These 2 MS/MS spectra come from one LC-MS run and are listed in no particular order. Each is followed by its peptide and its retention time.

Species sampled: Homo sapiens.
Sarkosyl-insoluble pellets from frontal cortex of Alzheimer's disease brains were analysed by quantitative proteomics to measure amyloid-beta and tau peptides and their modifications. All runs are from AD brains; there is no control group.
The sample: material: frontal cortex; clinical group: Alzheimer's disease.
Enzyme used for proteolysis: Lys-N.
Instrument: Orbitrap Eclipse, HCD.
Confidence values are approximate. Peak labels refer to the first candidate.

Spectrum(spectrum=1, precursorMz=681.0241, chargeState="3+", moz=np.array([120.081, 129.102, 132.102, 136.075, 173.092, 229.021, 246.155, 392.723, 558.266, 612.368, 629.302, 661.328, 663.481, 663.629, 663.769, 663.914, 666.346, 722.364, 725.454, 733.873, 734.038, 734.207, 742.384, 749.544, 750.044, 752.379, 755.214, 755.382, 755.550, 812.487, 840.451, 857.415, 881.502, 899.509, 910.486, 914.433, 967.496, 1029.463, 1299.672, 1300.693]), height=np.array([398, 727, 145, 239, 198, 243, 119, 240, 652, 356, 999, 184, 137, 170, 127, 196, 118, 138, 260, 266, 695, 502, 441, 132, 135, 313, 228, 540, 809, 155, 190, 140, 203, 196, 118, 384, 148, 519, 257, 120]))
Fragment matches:
* 558.266 = y4
* 629.302 = y5 +A
* 742.384 = y6 +L
* 857.415 = y7 +D
* 914.433 = y8 +G
* 1029.463 = y9 +D
* 612.368 = b6
* 725.454 = b7 +L
* 812.487 = b8 +S
* 899.509 = b9 +S
* 1299.672 = b13
* 881.502 = b9-H2O
* 840.451 = b17-NH3++
* 136.075 = immonium Y
Assignment: KLAVEALSSLDGDLAGRYY (0.99)
Elution time: 89.7 minutes

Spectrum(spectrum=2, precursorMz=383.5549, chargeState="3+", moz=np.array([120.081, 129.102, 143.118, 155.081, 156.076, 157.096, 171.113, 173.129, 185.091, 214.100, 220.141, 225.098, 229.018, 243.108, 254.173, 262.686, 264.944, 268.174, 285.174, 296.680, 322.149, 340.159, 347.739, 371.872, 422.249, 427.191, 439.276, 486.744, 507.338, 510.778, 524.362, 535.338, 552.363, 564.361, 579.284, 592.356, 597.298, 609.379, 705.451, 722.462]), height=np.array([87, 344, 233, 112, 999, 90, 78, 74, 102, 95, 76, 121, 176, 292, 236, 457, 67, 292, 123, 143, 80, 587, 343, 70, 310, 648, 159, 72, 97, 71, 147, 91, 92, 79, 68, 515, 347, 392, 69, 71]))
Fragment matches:
* 156.076 = y1 +H
* 243.108 = y2 +S
* 340.159 = y3 +P
* 427.191 = y4 +S
* 214.100 = y4++
* 597.298 = y6 +GL
* 510.778 = y10++
* 439.276 = b4
* 220.141 = b4++
* 552.363 = b5 +I
* 609.379 = b6 +G
* 722.462 = b7 +L
* 225.098 = y2-H2O
* 322.149 = y3-H2O
* 579.284 = y6-H2O
* 268.174 = b2-NH3
* 422.249 = b4-NH3
* 535.338 = b5-NH3
* 592.356 = b6-NH3
* 296.680 = b6-NH3++
* 524.362 = a5
* 143.118 = internal GI-CO
* 155.081 = internal PG
* 157.096 = internal SP-CO
* 171.113 = internal GI
* 185.091 = internal SP
Assignment: KRPGIGLSPSH (0.99)
Elution time: 23.4 minutes